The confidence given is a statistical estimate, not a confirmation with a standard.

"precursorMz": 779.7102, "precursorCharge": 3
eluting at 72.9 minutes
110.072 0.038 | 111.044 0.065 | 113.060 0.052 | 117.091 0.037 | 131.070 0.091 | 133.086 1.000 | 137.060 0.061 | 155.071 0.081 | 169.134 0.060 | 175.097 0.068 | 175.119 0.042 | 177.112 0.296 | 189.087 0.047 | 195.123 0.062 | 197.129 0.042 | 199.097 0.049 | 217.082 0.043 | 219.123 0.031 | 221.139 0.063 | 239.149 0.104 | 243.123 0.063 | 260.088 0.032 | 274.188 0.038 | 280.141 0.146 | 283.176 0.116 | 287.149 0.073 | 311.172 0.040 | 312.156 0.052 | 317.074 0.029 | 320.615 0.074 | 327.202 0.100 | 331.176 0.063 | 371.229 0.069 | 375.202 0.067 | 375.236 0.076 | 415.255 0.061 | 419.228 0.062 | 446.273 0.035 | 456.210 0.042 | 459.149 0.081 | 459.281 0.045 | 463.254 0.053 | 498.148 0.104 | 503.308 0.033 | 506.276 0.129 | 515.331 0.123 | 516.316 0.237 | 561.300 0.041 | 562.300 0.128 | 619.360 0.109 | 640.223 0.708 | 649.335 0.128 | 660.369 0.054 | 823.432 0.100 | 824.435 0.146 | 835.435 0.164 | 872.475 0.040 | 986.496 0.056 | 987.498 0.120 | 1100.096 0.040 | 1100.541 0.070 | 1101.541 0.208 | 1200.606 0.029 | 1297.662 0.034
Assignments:
y1: 175.119
y2: 274.188
y4: 446.273
y5: 561.300
y6: 660.369
y7: 823.432
y8: 986.496
y9: 1100.541
imm(H): 110.072
Best candidate: VDGLM(ox)IHSGDPVNYYVDTAVR
Match probability: 90%
Modifications: oxidation on M5; Monoisotopic mass: 2336.1107 Da; Precursor mass error: -0.8 ppm; Source protein: Small ribosomal subunit protein uS3 (Rps3, P62908); Location: 153-173; Taxon: Mus musculus; Measured neutral mass: 2336.109 Da; Specificity: one end was not made by the enzyme

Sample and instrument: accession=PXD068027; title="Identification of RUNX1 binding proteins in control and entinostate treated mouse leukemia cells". Organism of origin: Mus musculus. Sample details: strain: CM+ leukemia cells (Cbfb+/56M, Mx1-Cre+), mixed C57BL/6;129S background; material: leukemia cells, nuclear lysate; health: acute myeloid leukemia; treatment: entinostat; time: 24 h; extract: anti-RUNX1 immunoprecipitation. The protein sample was treated with trypsin for digestion. Data were collected with HCD fragmentation on Orbitrap Fusion Lumos.